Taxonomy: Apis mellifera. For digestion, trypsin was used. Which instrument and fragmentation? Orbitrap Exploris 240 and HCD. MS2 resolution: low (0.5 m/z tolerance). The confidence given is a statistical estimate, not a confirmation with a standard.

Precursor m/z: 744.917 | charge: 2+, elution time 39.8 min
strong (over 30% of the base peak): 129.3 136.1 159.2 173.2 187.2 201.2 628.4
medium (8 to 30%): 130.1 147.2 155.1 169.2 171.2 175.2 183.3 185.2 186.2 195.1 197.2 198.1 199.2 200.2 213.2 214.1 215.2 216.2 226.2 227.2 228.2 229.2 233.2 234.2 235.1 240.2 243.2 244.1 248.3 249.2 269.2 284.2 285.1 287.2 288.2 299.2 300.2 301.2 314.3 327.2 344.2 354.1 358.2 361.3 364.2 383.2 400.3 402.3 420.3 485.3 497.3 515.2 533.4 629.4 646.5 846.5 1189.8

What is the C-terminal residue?
K (lysine).

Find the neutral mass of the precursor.
1487.819 Da [(m/z − 1.00728) × 2].

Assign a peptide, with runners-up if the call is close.
SIVSGAQSILLGESK (0.99)

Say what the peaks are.
b2	201.2
a2	173.2
y1-H2O	129.3
b3	300.2
y2	234.2
y1	147.2
y5	533.4
y6	646.5
b2-H2O	183.3
y2-H2O	216.2
y4	420.3
y4-H2O	402.3
y8	846.5
y12	1189.8
b6-H2O	497.3